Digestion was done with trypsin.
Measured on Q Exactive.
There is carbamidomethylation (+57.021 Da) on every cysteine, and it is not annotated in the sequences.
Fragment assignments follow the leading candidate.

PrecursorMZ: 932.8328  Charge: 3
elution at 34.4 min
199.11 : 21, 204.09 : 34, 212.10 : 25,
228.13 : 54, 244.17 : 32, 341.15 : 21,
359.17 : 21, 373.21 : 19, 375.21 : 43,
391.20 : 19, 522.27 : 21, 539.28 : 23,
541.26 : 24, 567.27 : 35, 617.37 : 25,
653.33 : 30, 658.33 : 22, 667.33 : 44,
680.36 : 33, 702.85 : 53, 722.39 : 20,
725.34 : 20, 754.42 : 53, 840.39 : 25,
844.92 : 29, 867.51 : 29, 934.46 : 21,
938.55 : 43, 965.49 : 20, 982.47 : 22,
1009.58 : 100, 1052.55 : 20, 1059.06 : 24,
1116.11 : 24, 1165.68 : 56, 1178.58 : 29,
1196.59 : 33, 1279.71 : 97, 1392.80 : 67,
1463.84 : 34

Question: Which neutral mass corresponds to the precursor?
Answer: The value is 2795.477 Da, the product of (m/z − 1.00728) and 3.

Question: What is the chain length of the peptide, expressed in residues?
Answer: Residues: 26.

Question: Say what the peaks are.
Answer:
y5+	617.37
y6+ +H	754.42
y7+ +L	867.51
y8+ +A	938.55
y9+ +A	1009.58
y11+ +GV	1165.68
y12+ +N	1279.71
y13+ +I	1392.80
y14+ +A	1463.84
y20++	1059.06
b2+ +IN	228.13
b3+ +M	359.17
b5+ +AH	567.27
b6+ +L	680.36
b7+ +C	840.39
b9+ +IV	1052.55
b11+ +GS	1196.59
b12++ +H	667.33
b13++ +A	702.85
b16++ +ING	844.92
b19++ +VAA	965.49
b11-H2O+	1178.58
b12-H2O++	658.33
a5+	539.28

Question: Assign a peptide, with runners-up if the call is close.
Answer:
1. INMAHLCIVGSHAINGVAALHSEILR (99%)